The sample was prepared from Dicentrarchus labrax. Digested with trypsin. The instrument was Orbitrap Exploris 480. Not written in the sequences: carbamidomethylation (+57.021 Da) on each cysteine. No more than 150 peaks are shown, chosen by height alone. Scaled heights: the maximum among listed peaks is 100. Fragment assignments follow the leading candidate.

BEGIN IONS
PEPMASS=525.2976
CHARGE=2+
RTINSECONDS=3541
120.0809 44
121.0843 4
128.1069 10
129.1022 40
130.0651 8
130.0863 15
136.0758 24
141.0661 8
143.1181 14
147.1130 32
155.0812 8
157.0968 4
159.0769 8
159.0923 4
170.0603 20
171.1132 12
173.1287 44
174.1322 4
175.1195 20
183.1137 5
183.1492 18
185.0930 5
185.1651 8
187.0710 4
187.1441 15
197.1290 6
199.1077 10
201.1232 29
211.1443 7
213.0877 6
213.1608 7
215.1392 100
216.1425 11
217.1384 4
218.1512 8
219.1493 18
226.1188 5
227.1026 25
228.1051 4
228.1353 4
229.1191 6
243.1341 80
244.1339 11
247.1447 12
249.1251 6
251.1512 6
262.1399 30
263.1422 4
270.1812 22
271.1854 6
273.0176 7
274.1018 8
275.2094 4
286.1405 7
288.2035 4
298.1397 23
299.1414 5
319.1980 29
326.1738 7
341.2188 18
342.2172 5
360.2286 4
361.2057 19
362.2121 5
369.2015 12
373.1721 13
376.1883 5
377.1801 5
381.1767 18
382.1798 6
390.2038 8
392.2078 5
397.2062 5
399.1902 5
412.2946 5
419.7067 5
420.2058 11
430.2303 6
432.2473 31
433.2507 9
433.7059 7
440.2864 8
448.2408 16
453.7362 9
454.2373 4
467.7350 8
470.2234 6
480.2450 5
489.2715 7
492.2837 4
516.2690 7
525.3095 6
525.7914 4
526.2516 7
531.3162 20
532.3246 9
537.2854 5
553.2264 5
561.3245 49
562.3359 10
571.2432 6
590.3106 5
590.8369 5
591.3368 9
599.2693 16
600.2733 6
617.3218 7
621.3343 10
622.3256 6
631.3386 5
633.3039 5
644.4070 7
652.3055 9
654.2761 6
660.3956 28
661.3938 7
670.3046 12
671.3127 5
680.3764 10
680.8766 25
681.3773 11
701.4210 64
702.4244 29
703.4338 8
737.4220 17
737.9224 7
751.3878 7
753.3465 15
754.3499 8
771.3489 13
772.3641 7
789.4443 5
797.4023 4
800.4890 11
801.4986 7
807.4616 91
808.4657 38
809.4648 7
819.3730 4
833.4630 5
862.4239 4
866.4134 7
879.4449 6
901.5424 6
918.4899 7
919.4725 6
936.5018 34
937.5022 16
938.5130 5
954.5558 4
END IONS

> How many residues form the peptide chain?
Residues: 9.

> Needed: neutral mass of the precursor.
Take the m/z, subtract 1.00728, multiply what remains by 2, and you get 1048.581 Da.

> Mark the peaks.
120.0809 [imm. F] | 121.0843 [imm. F M+1] | 129.1022 [y1-H2O] | 130.0863 [y1-NH3] | 147.1130 [y1] | 201.1232 [y2-NH3] | 215.1392 [a2] | 216.1425 [a2 M+1] | 218.1512 [y2] | 243.1341 [b2] | 319.1980 [y3] | 360.2286 [int(FVL)] | 376.1883 [int(EFV)] | 390.2038 [b3] | 430.2303 [y4-H2O] | 448.2408 [y4] | 489.2715 [b4] | 561.3245 [y5] | 660.3956 [y6] | 661.3938 [y6 M+1] | 789.4443 [y7-H2O] | 807.4616 [y7] | 808.4657 [y7 M+1] | 809.4648 [y7 M+2] | 918.4899 [y8-H2O] | 919.4725 [y8-NH3] | 936.5018 [y8] | 937.5022 [y8 M+1] | 938.5130 [y8 M+2]

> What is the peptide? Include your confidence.
IEFVLETAK - 99%

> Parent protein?
PLA2c domain-containing protein (LOC127356989, A0A8C4P078), residues 546 to 554.

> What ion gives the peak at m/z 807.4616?
mz=807.4616; ion=y7; description=the last 7 residues (FVLETAK), charge 1+

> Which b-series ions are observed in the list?
b2, b3 and b4.

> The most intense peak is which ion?
The peak at m/z 215.1392 comes from a2, that is, the first 2 residues (IE), charge 1+, minus CO.